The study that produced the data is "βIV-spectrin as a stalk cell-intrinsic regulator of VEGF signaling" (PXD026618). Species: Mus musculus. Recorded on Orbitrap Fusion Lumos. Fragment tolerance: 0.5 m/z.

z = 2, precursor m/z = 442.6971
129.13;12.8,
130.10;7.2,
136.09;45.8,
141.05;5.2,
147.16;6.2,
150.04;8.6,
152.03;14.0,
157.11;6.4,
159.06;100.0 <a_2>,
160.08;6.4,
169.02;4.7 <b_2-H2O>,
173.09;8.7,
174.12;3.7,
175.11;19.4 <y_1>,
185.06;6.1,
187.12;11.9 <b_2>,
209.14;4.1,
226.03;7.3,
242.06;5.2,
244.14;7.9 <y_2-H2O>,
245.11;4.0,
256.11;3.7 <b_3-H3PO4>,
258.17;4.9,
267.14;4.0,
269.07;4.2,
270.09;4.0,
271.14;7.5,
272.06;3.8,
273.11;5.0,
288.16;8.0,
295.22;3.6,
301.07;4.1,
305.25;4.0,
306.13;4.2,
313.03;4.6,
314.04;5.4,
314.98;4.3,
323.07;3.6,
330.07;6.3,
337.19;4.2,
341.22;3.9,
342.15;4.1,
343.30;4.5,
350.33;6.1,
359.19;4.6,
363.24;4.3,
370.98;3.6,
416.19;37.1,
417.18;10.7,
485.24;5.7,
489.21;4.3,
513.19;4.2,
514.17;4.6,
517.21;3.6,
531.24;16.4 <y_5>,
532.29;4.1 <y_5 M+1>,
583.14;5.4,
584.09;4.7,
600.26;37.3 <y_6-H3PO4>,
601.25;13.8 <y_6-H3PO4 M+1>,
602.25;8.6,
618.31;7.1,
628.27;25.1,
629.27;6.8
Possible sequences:
#1 EGS(ph)AVVSR (confidence 80%)
#2 EGSAVVS(ph)R (confidence 10%)
The site of the modification is ambiguous.